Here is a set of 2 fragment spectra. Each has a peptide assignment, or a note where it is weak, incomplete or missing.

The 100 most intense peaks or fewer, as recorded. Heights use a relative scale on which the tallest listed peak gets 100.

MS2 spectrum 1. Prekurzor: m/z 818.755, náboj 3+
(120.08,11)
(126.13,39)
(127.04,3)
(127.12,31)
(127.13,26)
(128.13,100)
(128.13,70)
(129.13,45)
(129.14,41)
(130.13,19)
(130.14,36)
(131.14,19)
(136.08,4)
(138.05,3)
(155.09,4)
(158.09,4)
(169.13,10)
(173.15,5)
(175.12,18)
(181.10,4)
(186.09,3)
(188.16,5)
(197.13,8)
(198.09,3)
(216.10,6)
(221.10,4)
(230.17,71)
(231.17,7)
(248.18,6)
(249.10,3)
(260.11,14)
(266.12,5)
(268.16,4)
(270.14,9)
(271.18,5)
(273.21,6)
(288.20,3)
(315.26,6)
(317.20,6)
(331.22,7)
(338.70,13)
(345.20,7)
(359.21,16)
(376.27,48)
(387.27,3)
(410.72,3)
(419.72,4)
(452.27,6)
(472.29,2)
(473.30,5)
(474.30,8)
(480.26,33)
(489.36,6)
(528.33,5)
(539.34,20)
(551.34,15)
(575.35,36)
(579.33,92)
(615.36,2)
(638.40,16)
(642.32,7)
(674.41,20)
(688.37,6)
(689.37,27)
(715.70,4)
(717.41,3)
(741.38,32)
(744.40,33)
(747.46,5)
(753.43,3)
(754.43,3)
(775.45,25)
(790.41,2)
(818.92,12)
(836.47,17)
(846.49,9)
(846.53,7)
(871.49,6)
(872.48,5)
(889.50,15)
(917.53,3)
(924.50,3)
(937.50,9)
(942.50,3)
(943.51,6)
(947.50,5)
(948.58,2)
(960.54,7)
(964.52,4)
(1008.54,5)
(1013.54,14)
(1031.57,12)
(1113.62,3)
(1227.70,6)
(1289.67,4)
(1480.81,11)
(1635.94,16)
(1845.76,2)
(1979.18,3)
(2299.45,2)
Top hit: [TMT6plex]-LGQSEPTAFQHQM[Oxidation]DVYK[TMT6plex] at M+1
How sure: 85%
Other contenders: [TMT6plex]-LGQSEPTAFQ[Deamidated]HQM[Oxidation]DVYK[TMT6plex] (10%)
PTMs: a TMT 6/10/11-plex tag on the N-terminus, oxidation on M13 and a TMT 6/10/11-plex tag on K17 | Calculated mass: 2452.2462 Da | Share of listed intensity explained: 51%
Matched peaks for the first candidate: 376.27 y1, 539.34 y2, 638.40 y3, 753.43 y4, 528.33 b3, 615.36 b4, 744.40 b5, 942.50 b7, 1013.54 b8, 836.47 y5-CH4SO, 964.52 y6-CH4SO, 924.50 b7-H2O, 315.26 a1, 120.08 immonium F, 136.08 immonium Y, 230.17 whole tag, 126.13 reporter ion, 127.12 reporter ion, 127.13 reporter ion, 128.13 reporter ion, 128.13 reporter ion, 129.13 reporter ion, 129.14 reporter ion, 130.13 reporter ion, 130.14 reporter ion, 131.14 reporter ion, 231.17 whole tag iso1, 754.43 y4 iso1

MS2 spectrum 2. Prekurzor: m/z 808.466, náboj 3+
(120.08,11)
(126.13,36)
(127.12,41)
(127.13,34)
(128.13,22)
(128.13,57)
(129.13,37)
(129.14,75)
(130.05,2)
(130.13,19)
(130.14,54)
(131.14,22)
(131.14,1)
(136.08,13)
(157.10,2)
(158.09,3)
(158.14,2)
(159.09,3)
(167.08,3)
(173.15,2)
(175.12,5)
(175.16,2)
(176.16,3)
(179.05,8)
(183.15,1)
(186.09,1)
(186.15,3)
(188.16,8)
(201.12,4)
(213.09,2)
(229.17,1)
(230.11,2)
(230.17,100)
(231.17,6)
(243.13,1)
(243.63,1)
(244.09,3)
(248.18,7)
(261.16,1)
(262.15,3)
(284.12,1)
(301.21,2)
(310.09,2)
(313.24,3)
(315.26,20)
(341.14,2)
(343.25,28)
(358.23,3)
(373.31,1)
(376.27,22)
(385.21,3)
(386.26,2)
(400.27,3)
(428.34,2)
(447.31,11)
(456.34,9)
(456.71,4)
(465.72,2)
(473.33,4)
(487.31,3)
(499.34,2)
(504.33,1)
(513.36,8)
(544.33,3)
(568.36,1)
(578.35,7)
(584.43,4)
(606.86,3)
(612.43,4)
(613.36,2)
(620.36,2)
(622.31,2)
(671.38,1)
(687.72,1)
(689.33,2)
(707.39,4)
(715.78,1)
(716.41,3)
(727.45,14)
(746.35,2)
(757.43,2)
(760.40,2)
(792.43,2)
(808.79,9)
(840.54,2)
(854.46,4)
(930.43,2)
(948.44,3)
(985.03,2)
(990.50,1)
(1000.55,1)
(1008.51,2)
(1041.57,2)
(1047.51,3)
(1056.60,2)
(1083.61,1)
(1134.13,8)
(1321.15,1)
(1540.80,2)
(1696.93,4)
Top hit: no confident match

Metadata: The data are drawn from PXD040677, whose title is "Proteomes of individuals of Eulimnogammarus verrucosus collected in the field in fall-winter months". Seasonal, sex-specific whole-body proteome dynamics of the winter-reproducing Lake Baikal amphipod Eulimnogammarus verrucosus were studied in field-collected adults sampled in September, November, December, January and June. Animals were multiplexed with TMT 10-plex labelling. Sample conditions: organism: Eulimnogammarus verrucosus; material: whole body; setting: lake littoral, field collected. Enzyme: trypsin. Instrument: Q Exactive HF. Fragment peaks have been charge-reduced to 1+ wherever their charge could be determined.